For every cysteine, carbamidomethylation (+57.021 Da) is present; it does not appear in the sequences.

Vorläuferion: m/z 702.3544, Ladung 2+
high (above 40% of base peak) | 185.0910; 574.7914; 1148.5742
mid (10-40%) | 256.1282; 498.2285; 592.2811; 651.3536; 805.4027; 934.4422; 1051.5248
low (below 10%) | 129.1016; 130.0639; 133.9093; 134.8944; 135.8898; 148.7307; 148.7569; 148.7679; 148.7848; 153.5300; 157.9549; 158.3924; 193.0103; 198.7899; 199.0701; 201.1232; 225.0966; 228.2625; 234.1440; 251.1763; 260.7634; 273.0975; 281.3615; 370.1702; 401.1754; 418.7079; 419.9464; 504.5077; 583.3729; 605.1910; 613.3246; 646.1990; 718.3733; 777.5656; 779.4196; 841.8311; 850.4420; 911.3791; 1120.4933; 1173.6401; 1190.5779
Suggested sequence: [Acetyl]-AAAPGGSAQPAGPGPR
How sure: 90%
Modified residues: acetylation on the N-terminus
Formula: C59H94N20O20
Precursor mass error: -0.8 ppm
Explained intensity: 54%
Backbone bonds with an ion: 6 of 15
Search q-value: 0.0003
Residues whose order the peaks leave open: A1-A2, G5-S7, P10-R16
Assignments: b2 at 185.0910; b3 at 256.1282; PGGSA internal at 370.1702; PGGSAQ internal at 498.2285; y13++ at 574.7914; y7 at 651.3536; y8 at 779.4196; y9 at 850.4420; y12 at 1051.5248; y13 at 1148.5742

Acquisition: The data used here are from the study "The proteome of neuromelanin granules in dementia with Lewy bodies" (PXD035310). Sample source (organism): Homo sapiens. The digest was prepared with trypsin. Instrument: Orbitrap Fusion Lumos (fragmentation by HCD).